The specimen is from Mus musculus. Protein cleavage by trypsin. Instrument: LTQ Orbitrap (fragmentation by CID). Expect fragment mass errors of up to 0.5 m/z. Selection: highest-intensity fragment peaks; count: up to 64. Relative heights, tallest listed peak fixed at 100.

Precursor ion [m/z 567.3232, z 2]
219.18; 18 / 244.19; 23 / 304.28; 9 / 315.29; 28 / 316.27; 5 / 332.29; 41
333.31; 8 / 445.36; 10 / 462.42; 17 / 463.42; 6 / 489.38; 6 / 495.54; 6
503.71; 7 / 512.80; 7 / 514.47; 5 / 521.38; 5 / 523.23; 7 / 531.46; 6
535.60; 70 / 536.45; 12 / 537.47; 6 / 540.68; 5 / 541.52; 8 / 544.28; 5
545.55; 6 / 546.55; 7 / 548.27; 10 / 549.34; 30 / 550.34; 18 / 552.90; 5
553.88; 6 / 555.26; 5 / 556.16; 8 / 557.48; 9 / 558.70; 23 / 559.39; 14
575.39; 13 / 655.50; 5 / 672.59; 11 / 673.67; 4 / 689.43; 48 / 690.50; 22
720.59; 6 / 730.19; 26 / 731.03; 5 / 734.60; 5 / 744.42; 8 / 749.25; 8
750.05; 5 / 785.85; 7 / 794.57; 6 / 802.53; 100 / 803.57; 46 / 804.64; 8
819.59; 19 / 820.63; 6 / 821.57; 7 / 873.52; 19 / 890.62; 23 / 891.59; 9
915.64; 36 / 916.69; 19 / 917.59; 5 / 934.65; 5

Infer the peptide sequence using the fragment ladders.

Precursor m/z 567.3232 at 2+ works out to 1132.632 Da neutral mass.

y ions: C-terminus first, starting mass water plus a proton (19.018):
y2 244.19: +225.17 = a gap, perhaps K/Q + P
y3 315.29: +71.10 = A
y4 462.42: +147.13 = F
y5 575.39: +112.97 = L/I
y6 689.43: +114.04 = N
y7 802.53: +113.10 = L/I
y8 915.64: +113.11 = L/I
Last y -> MH+ (whole peptide): 218.00 = a gap, perhaps A + F, or A + M(+15.99), or M + S

Series: b; read from: N-terminus; start: a proton (1.007):
b2 219.18: +218.17 = a gap, perhaps A + F, or A + M(+15.99), or M + S
b3 332.29: +113.11 = L/I
b4 445.36: +113.07 = L/I
b5 559.39: +114.03 = N
b7 819.59: +260.20 = a gap, perhaps E + M, or F + L/I, or L/I + M(+15.99), or P + Y
b8 890.62: +71.03 = A
What is left from the last b ion to MH+ less water: 225.01 = a gap, perhaps K/Q + P

These singly charged ions give only part of the sequence: {218.17}LLNLFA{225.17}. Leu and Ile weigh the same, so both are written L.

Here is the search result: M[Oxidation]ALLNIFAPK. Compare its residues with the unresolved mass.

M[Oxidation]A weighs 218.073, for the gap of 218.17.
PK weighs 225.148, for the gap of 225.17.
The whole peptide comes to 1132.631 Da, against 1132.632 measured.

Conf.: 99%
Interpreted peaks: 802.53 y7, 689.43 y6, 803.57 y7 M+1, 332.29 b3, 915.64 y8, 315.29 y3, 890.62 b8, 244.19 y2, 558.70 precursor-18(2+), 690.50 y6 M+1, 819.59 b7, 873.52 b8-17, 916.69 y8 M+1, 219.18 b2, 462.42 y4, 559.39 b5, 575.39 y5, 445.36 b4, 557.48 y5-18, 891.59 b8 M+1, 304.28 a3, 463.42 y4 M+1, 820.63 b7 M+1, 655.50 b6-17